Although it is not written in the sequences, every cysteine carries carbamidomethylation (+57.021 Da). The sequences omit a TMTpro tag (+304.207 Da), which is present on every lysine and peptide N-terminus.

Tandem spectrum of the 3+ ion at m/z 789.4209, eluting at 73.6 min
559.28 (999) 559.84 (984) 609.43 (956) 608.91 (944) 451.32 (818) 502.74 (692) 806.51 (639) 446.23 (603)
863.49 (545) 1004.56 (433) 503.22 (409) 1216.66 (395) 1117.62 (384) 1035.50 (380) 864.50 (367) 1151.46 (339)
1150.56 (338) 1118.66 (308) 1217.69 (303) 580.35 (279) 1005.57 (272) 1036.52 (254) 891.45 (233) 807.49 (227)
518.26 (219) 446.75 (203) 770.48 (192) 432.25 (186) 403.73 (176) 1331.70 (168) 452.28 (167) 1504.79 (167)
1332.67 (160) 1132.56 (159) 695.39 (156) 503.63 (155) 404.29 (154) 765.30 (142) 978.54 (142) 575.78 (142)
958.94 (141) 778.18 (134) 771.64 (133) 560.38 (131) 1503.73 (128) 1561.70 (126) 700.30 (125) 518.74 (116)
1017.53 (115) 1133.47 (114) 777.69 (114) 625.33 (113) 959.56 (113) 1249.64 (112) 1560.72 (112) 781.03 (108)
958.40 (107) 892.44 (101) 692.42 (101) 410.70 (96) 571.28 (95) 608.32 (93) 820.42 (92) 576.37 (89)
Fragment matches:
451.32 y_1
580.35 y_2
806.51 y_4
403.73 y_4^2
863.49 y_5
432.25 y_5^2
978.54 y_6
1035.50 y_7
518.26 y_7^2
1150.56 y_8
575.78 y_8^2
1249.64 y_9
625.33 y_9^2
404.29 b_1
692.42 b_4
820.42 b_5
891.45 b_6
446.23 b_6^2
1004.56 b_7
502.74 b_7^2
1117.62 b_8
559.28 b_8^2
1216.66 b_9
608.91 b_9^2
1331.70 b_10
1503.73 b_12
1560.72 b_13
781.03 b_13^2
958.94 b_16^2
1017.53 y_7-18
1132.56 y_8-18
452.28 y_1 13C
807.49 y_4 13C
864.50 y_5 13C
892.44 b_6 13C
1005.57 b_7 13C
1036.52 y_7 13C
1118.66 b_8 13C
1133.47 y_8-18 13C
1217.69 b_9 13C
1332.67 b_10 13C
1561.70 b_13 13C
Shortlist:
#1 VCGAQALLVDGDGPEEK | secure, 99%
Elemental formula: C89[13C]14H170N22[15N]4O34S
Precursor mass error: -1.5 ppm
Explained intensity: 71%
Backbone bonds with an ion: 13 of 16
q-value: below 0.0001
Measured neutral mass: 2365.241 Da
Order taken from the database: C2-A4, P14-E15

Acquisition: Sample source (organism): Streptomyces formicae. Recorded for this sample: material: whole-cell biomass; medium: SFM agar; time: 5 days growth. Proteins were cut into peptides with trypsin. Instrument: Orbitrap Eclipse (fragmentation by CID). Expect fragment mass errors of up to 0.5 m/z.